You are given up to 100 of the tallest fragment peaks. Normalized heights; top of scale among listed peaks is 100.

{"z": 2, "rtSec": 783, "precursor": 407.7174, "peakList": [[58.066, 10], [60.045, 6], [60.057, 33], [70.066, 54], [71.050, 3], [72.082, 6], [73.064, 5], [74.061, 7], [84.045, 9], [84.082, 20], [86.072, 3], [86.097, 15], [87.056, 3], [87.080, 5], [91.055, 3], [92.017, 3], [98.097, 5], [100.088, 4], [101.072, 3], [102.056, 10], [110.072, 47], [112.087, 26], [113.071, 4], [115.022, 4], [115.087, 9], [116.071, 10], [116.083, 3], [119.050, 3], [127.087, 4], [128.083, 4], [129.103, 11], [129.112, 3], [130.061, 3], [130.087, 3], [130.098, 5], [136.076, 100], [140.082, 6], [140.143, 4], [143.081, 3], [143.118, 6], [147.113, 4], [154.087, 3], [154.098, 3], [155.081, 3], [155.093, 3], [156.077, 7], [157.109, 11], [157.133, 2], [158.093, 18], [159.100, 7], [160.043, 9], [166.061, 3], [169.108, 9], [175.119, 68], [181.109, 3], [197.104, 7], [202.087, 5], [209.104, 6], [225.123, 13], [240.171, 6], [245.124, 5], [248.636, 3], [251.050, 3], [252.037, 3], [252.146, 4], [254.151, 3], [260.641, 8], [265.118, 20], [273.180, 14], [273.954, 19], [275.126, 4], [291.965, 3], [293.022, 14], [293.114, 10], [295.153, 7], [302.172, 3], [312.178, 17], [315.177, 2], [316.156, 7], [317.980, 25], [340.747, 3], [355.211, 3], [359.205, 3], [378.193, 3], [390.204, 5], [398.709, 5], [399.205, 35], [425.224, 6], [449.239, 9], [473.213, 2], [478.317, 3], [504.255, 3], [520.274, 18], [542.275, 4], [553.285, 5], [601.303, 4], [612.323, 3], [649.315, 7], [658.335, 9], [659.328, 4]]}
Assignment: RGPNAGSR (0.99)
Elemental formula: C31H55N15O11
Protein: Glycogen accumulation regulator GarA (garA, A0QYG2)
Taxon: Mycolicibacterium smegmatis
Measured neutral mass: 813.420 Da
Marked peaks: Imm-S at 60.045, Imm-P at 70.066, Imm-N at 87.056, Imm-R-17 at 112.087, a1 at 129.112, y1-18 at 157.109, y1-17 at 158.093, y1 at 175.119, b2-17 at 197.104, y2-17 at 245.124, b5^2 at 248.636, y4 at 390.204, prec-18^2 at 398.709, prec-17^2 at 399.205, b4 at 425.224, y5 at 504.255, b6 at 553.285, y6 at 601.303, y7 at 658.335

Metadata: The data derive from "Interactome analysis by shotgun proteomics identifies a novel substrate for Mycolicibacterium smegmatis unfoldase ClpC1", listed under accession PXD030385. Source species: Mycolicibacterium smegmatis MC2 155. The sample: strain: MC2155; treatment: anti-FLAG co-immunoprecipitation. Protein cleavage by trypsin. Spectrometer: Q Exactive.